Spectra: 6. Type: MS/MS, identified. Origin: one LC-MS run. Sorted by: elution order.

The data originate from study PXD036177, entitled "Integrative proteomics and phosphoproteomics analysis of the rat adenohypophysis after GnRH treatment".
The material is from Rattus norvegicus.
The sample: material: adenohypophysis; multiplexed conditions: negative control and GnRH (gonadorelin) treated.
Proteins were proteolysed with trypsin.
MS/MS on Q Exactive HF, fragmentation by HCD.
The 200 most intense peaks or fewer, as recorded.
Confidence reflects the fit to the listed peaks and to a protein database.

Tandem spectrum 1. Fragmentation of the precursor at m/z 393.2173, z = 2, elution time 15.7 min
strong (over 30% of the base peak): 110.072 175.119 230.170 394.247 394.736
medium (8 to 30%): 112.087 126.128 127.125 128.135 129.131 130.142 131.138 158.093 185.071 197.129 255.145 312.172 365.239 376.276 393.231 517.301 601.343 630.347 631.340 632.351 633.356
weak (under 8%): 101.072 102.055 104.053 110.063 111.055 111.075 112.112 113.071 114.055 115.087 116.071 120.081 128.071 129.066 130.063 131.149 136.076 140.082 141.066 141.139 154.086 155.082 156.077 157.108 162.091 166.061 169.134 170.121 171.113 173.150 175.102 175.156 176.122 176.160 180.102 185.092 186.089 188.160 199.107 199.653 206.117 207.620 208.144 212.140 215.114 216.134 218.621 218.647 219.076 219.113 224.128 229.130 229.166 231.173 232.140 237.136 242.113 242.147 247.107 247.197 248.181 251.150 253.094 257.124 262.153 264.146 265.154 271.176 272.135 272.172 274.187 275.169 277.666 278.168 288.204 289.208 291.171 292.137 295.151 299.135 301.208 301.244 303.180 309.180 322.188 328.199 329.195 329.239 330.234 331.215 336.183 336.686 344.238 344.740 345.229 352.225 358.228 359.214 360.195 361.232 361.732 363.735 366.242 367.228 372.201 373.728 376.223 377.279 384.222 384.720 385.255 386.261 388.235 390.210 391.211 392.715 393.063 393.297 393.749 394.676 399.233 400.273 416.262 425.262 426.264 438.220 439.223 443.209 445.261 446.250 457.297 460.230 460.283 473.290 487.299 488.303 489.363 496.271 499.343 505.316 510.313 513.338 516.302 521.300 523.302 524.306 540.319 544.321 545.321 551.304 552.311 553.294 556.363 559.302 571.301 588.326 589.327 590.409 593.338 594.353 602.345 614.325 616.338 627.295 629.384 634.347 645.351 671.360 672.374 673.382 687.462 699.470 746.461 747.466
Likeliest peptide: [+42.0106]-AAGGAAGLR (0.99)
PTMs: acetylation on the N-terminus
Source protein: Elongation factor for RNA polymerase II 2 (Ell2, A0ABK0LCT4)
Organism: Rattus norvegicus
Precursor neutral mass: 784.420 Da
Order not shown by the fragments: none
Peak assignments: 112.087 (immonium R-NH3); 114.055 (b1); 126.128 (reporter ion); 127.125 (reporter ion); 128.135 (reporter ion); 129.131 (reporter ion); 130.142 (reporter ion); 131.138 (reporter ion); 131.149 (reporter ion); 157.108 (y1-H2O); 158.093 (y1-NH3); 175.119 (y1); 176.122 (y1 M+1); 185.092 (b2); 242.113 (b3); 271.176 (y2-NH3); 288.204 (y2); 289.208 (y2 M+1); 299.135 (b4); 328.199 (y3-NH3); 345.229 (y3); 399.233 (y4-NH3); 416.262 (y4); 487.299 (y5); 488.303 (y5 M+1); 544.321 (y6); 545.321 (y6 M+1); 601.343 (y7); 602.345 (y7 M+1); 672.374 (y8); 673.382 (y8 M+1)

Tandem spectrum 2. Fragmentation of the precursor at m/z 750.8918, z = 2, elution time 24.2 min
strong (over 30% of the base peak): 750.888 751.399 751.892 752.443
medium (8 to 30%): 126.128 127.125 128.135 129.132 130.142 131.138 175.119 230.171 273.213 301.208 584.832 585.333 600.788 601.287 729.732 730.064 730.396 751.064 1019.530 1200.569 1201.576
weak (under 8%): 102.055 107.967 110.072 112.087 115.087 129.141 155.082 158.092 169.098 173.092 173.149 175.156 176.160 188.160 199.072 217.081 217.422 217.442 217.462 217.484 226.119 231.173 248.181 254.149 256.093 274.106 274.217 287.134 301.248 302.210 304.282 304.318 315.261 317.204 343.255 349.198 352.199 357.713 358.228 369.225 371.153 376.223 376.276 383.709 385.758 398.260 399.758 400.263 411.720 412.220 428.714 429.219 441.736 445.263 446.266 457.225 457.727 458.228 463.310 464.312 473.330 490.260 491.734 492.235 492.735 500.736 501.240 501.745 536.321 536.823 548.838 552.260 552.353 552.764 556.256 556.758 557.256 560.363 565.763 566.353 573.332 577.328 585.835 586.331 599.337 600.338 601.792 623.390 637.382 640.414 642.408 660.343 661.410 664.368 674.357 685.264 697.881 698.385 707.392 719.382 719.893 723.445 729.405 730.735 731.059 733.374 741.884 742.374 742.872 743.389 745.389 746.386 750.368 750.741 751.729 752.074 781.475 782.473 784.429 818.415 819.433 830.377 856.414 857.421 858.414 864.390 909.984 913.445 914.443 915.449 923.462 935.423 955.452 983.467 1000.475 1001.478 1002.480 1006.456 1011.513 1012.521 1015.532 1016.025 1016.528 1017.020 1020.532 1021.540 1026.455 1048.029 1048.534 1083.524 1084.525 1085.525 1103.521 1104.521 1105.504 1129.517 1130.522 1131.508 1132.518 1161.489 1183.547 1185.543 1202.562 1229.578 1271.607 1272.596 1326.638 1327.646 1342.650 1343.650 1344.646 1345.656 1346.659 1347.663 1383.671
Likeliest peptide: [+229.1629]-APPAANMESVER (0.98)
PTMs: a TMT 6/10/11-plex tag on the N-terminus
Precursor neutral mass: 1499.769 Da
Order not shown by the fragments: N6-E8, S9-E11
Peak assignments: 102.055 (immonium E); 112.087 (immonium R-NH3); 126.128 (reporter ion); 127.125 (reporter ion); 128.135 (reporter ion); 129.132 (reporter ion); 129.141 (reporter ion); 130.142 (reporter ion); 131.138 (reporter ion); 158.092 (y1-NH3); 175.119 (y1); 230.171 (tag ion); 231.173 (tag ion M+1); 273.213 (a1); 274.217 (a1 M+1); 287.134 (y2-NH3); 301.208 (b1); 302.210 (b1 M+1); 398.260 (b2); 490.260 (y4); 552.260 (y10^2+); 552.764 (y10^2+ M+1); 566.353 (b4); 600.788 (y11^2+); 601.287 (y11^2+ M+1); 601.792 (y11^2+ M+2); 637.382 (b5); 741.884 (p-H2O^2+); 742.374 (p-NH3^2+); 742.872 (p-NH3^2+ M+1); 750.888 (p^2+); 864.390 (y7); 935.423 (y8); 1006.456 (y9); 1011.513 (b8); 1012.521 (b8 M+1); 1103.521 (y10); 1104.521 (y10 M+1); 1183.547 (y11-NH3); 1200.569 (y11); 1201.576 (y11 M+1)

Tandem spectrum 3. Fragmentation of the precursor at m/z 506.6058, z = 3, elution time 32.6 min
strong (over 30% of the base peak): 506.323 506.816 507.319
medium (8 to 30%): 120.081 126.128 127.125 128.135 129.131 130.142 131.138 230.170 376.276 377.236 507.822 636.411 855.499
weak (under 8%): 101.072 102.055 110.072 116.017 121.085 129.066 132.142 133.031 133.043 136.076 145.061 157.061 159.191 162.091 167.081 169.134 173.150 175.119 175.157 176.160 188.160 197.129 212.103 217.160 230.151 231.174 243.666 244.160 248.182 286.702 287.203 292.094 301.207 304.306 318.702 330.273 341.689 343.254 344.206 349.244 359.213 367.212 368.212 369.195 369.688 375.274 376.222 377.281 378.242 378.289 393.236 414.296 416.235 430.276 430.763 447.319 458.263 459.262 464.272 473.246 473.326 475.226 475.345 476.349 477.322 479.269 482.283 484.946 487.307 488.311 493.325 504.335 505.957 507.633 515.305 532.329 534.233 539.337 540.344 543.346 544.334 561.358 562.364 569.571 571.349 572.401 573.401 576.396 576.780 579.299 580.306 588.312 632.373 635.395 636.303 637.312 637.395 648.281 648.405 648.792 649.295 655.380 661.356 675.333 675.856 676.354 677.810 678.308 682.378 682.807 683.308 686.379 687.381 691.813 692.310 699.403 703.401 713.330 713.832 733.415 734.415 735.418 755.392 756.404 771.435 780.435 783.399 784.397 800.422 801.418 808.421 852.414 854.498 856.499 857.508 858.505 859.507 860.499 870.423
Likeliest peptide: [+229.1629]-SFDGFSSGQK[+229.1629] (0.98)
PTMs: a TMT 6/10/11-plex tag on the N-terminus and a TMT 6/10/11-plex tag on K10
Source protein: Heme-binding protein 2 (Hebp2, A6JPA3)
Organism: Rattus norvegicus
Precursor neutral mass: 1516.796 Da
Order not shown by the fragments: S1-F2, G4-F5
Peak assignments: 101.072 (immonium Q); 120.081 (immonium F); 121.085 (immonium F M+1); 126.128 (reporter ion); 127.125 (reporter ion); 128.135 (reporter ion); 129.131 (reporter ion); 130.142 (reporter ion); 131.138 (reporter ion); 132.142 (reporter ion M+1); 230.170 (tag ion); 231.174 (tag ion M+1); 244.160 (y2-NH3^2+); 359.213 (y5-H2O^2+); 368.212 (y5^2+); 376.276 (y1); 377.281 (y1 M+1); 464.272 (b2); 487.307 (y2-NH3); 504.335 (y2); 543.346 (y3-H2O); 544.334 (y3-NH3); 561.358 (y3); 562.364 (y3 M+1); 579.299 (b3); 580.306 (b3 M+1); 735.418 (y5); 852.414 (b6-H2O); 870.423 (b6)

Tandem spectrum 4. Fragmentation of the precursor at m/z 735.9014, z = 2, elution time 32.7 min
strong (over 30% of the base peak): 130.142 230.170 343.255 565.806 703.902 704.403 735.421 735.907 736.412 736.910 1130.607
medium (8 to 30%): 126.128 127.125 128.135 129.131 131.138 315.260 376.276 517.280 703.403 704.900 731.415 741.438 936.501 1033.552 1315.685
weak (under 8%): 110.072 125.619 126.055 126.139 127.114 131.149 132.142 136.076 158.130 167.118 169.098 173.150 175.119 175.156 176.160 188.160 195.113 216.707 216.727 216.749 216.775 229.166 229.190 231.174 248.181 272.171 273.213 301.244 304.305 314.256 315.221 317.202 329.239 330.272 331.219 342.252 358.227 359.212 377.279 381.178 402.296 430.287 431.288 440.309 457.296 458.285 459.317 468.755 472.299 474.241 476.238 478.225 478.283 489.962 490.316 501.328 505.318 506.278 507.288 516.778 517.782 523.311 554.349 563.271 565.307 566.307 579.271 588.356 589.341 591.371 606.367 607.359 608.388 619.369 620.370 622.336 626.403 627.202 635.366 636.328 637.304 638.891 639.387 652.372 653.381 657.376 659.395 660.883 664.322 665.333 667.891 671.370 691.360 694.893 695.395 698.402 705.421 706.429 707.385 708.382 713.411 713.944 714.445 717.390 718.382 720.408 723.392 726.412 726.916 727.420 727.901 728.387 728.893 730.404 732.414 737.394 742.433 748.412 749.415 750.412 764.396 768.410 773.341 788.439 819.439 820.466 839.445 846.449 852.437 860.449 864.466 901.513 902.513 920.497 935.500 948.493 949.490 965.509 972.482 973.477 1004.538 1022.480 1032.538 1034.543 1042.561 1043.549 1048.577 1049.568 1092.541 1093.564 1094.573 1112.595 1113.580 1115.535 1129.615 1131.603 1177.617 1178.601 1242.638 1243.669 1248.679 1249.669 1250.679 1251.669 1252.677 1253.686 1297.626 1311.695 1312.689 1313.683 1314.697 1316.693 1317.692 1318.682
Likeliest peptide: [+229.1629]-EFIEAEM[+15.9949]K[+229.1629] (0.90)
PTMs: a TMT 6/10/11-plex tag on the N-terminus, oxidation on M7 and a TMT 6/10/11-plex tag on K8
Source protein: proton-translocating NAD(P)(+) transhydrogenase (Nnt, A0A8I6A0P0)
Organism: Rattus norvegicus
Precursor neutral mass: 1469.788 Da
Order not shown by the fragments: none
Peak assignments: 126.128 (reporter ion); 127.125 (reporter ion); 128.135 (reporter ion); 129.131 (reporter ion); 130.142 (reporter ion); 131.138 (reporter ion); 131.149 (reporter ion); 132.142 (reporter ion M+1); 230.170 (tag ion); 231.174 (tag ion M+1); 331.219 (a1); 359.212 (b1); 376.276 (y1); 377.279 (y1 M+1); 459.317 (y2-CH4SO); 478.283 (a2); 506.278 (b2); 523.311 (y2); 588.356 (y3-CH4SO); 591.371 (a3); 619.369 (b3); 620.370 (b3 M+1); 659.395 (y4-CH4SO); 703.902 (p-CH4SO^2+); 704.403 (p-CH4SO^2+ M+1); 704.900 (p-CH4SO^2+ M+2); 723.392 (y4); 730.404 (b4-H2O); 748.412 (b4); 749.415 (b4 M+1); 750.412 (b4 M+2); 788.439 (y5-CH4SO); 819.439 (b5); 852.437 (y5); 920.497 (a6); 948.493 (b6); 949.490 (b6 M+1); 965.509 (y6); 1112.595 (y7)
Probable second peptide in the scan: [+229.1629]-QC[+57.0215]FVVTEK[+229.1629], 2+, precursor 734.92. Ions: 505.318 (y2); 606.367 (y3); 665.333 (b3); 764.396 (b4); 1093.564 (b7)

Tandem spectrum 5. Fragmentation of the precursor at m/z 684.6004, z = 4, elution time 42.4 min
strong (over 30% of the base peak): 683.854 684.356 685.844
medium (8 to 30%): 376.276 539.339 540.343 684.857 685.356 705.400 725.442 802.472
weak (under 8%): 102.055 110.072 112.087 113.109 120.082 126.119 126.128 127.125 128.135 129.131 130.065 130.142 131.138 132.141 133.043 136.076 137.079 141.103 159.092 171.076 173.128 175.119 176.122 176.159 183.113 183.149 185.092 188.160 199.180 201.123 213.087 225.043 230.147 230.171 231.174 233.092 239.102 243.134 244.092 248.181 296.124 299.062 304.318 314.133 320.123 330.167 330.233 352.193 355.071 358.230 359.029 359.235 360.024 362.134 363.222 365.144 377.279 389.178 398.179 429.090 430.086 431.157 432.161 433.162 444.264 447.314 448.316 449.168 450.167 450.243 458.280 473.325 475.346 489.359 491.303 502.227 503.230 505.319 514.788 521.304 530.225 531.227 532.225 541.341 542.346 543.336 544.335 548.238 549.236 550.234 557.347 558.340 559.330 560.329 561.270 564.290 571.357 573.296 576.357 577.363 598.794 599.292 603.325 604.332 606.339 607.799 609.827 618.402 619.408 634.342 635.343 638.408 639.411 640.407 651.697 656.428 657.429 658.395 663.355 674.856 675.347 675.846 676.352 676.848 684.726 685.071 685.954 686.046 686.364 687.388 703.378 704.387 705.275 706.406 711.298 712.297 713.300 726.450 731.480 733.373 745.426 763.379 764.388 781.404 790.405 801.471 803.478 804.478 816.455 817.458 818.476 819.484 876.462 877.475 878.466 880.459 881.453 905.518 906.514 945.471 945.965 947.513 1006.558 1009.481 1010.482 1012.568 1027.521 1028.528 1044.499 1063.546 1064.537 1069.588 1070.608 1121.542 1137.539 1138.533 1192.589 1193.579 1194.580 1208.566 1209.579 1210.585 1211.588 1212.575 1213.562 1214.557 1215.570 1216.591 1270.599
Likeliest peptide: [+229.1629]-ETVVSGPLGIEDTSPSM[+15.9949]SPDDK[+229.1629] (0.90)
PTMs: a TMT 6/10/11-plex tag on the N-terminus, oxidation on M17 and a TMT 6/10/11-plex tag on K22
Precursor neutral mass: 2734.372 Da
Order not shown by the fragments: E1-V3, G6-L8, I10-T13, P15-M17
Peak assignments: 102.055 (immonium E); 126.119 (reporter ion); 126.128 (reporter ion); 127.125 (reporter ion); 128.135 (reporter ion); 129.131 (reporter ion); 130.142 (reporter ion); 131.138 (reporter ion); 132.141 (reporter ion M+1); 230.171 (tag ion); 231.174 (tag ion M+1); 352.193 (y4^2+); 376.276 (y1); 377.279 (y1 M+1); 491.303 (y2); 559.330 (b3); 560.329 (b3 M+1); 561.270 (y8^2+); 606.339 (y3); 658.395 (b4); 703.378 (y4); 704.387 (y4 M+1); 745.426 (b5); 790.405 (y5); 1012.568 (b8); 1069.588 (b9); 1121.542 (y8); 1208.566 (y9)
Probable second peptide in the scan: [+229.1629]-QFEEIWER, 2+, precursor 683.36. Ions: 175.119 (y1); 603.325 (y4); 634.342 (b3); 763.379 (b4); 876.462 (b5)

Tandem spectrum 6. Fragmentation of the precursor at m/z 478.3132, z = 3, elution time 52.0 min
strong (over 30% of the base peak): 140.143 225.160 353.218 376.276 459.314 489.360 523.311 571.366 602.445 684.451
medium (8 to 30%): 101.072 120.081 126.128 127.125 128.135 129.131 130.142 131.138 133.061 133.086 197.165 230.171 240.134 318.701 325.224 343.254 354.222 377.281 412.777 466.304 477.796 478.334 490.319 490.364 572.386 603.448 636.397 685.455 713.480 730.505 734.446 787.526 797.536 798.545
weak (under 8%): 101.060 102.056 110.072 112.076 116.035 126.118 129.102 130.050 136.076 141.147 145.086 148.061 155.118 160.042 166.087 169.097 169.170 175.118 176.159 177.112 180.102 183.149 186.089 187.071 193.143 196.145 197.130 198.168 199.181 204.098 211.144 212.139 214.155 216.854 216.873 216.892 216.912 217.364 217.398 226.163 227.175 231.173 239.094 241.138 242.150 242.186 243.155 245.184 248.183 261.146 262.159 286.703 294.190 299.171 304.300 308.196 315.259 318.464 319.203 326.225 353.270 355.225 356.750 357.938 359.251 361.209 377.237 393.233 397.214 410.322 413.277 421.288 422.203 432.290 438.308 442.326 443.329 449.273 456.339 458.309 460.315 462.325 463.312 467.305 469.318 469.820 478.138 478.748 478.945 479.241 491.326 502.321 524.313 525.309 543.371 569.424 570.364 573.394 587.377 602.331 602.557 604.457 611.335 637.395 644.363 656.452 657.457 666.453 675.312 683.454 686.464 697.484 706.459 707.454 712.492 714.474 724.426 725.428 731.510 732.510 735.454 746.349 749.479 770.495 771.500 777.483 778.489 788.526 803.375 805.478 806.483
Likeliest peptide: [+229.1629]-IVEILLM[+15.9949]K[+229.1629] (0.99)
PTMs: a TMT 6/10/11-plex tag on the N-terminus, oxidation on M7 and a TMT 6/10/11-plex tag on K8
Precursor neutral mass: 1431.918 Da
Order not shown by the fragments: none
Peak assignments: 102.056 (immonium E); 126.118 (reporter ion); 126.128 (reporter ion); 127.125 (reporter ion); 128.135 (reporter ion); 129.131 (reporter ion); 130.142 (reporter ion); 131.138 (reporter ion); 230.171 (tag ion); 231.173 (tag ion M+1); 262.159 (y2^2+); 286.703 (y3-CH4SO^2+); 315.259 (a1); 318.701 (y3^2+); 319.203 (y3^2+ M+1); 343.254 (b1); 359.251 (y1-NH3); 376.276 (y1); 377.281 (y1 M+1); 442.326 (b2); 443.329 (b2 M+1); 459.314 (y2-CH4SO); 460.315 (y2-CH4SO M+1); 523.311 (y2); 524.313 (y2 M+1); 543.371 (a3); 571.366 (b3); 636.397 (y3); 637.395 (y3 M+1); 656.452 (a4); 657.457 (a4 M+1); 684.451 (b4); 685.455 (b4 M+1); 686.464 (b4 M+2); 749.479 (y4); 797.536 (b5); 798.545 (b5 M+1)